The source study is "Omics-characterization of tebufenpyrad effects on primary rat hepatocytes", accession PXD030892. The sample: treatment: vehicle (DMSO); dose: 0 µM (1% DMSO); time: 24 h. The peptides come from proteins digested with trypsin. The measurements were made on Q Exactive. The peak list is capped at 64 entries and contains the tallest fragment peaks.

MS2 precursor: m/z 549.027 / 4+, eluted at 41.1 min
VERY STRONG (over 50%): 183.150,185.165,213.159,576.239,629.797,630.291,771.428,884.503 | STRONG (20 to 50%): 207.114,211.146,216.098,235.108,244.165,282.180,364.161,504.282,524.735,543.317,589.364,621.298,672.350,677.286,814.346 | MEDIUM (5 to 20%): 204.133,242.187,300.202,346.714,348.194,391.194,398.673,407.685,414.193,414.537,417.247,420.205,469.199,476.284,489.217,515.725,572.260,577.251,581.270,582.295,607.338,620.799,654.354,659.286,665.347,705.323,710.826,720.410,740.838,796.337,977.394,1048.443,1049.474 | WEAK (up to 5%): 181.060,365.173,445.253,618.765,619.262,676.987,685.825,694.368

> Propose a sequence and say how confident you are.
LKAYLMSQPLAYHTPDC[+57.0215]GK 99%

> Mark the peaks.
204.133	y2
364.161	y3
576.239	y5
677.286	y6
814.346	y7
407.685	y7++
489.217	y8++
1048.443	y9
524.735	y9++
581.270	y10++
629.797	y11++
420.205	y11+++
242.187	b2
476.284	b4
589.364	b5
720.410	b6
659.286	y6-H2O
796.337	y7-H2O
398.673	y7-H2O++
515.725	y9-H2O++
572.260	y10-H2O++
620.799	y11-H2O++
282.180	internal PLA
621.298	y11-H2O++ isotope

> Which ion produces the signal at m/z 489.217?
m/z 489.217: y8++, the last 8 residues (YHTPDCGK), charge 2+.

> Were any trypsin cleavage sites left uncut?
1, namely after K2.

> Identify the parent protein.
Betaine--homocysteine S-methyltransferase 1 (rCG_44400, A6I4V3), residues 240 to 258; the same sequence is also encoded elsewhere (other genes: 1).

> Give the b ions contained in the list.
b2, b4, b5 and b6.